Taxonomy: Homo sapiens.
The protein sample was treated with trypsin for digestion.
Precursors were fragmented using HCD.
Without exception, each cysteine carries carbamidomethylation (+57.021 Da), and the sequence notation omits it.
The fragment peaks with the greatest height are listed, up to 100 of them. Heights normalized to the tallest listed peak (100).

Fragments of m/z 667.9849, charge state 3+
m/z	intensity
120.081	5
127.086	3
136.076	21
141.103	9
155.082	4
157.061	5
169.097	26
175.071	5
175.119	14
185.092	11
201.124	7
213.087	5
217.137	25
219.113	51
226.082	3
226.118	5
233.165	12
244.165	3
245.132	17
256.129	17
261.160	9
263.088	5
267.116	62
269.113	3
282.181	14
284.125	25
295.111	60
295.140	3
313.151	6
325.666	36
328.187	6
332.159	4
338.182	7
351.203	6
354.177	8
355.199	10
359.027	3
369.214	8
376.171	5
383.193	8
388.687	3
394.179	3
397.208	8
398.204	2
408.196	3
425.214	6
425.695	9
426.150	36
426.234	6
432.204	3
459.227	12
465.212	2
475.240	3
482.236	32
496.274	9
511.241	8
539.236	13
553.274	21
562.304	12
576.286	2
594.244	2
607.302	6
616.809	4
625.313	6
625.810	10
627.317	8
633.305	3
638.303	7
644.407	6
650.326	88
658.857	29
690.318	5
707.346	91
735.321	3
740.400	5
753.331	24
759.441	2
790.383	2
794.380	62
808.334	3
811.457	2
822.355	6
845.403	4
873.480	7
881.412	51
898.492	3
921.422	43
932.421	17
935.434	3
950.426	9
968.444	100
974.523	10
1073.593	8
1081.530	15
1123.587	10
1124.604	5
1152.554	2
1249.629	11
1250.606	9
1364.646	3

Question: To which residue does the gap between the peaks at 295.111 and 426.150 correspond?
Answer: Observed difference: 131.039. Matching residue: methionine (M). Residue mass: 131.040.

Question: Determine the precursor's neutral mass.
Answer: In daltons, 2000.933, from (m/z − 1.00728) × 3.

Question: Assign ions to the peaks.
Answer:
int(GP-CO)	127.086
immonium Y	136.076
int(PA-CO)	141.103
int(GP)	155.082
int(SS-H2O)	157.061
int(PA)	169.097
int(SS)	175.071
y1	175.119
int(DP-CO)	185.092
int(IS)	201.124
int(DP)	213.087
int(MI-CO)	217.137
int(GPA)	226.118
int(MI)	245.132
int(MM)	263.088
a2	267.116
int(PAI)	282.181
int(DPA)	284.125
b2	295.111
int(SGPA)	313.151
y6 2+	325.666
int(IVD)	328.187
y2	338.182
y7 2+	354.177
int(PAIS)	369.214
int(MMI)	376.171
int(VDPA)	383.193
y8-H2O 2+	388.687
int(DPAI)	397.208
y3	425.214
b3	426.150
y9-H2O 2+	432.204
int(MIVD)	459.227
y4-NH3	465.212
int(MMIV)	475.240
y4	482.236
a4	511.241
b4	539.236
y5	553.274
y13 2+	625.313
y6-NH3	633.305
b5	638.303
y6	650.326
y7-NH3	690.318
y7	707.346
b6-H2O	735.321
b6	753.331
y8	794.380
y9	881.412
b8	921.422
y10-H2O	950.426
y10	968.444
y11	1081.530
y13	1249.629
y14	1364.646

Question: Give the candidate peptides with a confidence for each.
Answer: YMMIVDPAISSSGPAGSYR
Estimated probability: 99%

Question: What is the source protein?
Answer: Lysosomal alpha-glucosidase (GAA, P10253), residues 438 to 456.

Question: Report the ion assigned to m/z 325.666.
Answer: m/z 325.666 is y6 2+: the last 6 residues (PAGSYR), charge 2+.

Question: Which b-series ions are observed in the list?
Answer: b2, b3, b4, b5, b6 and b8.

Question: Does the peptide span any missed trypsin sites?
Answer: None present.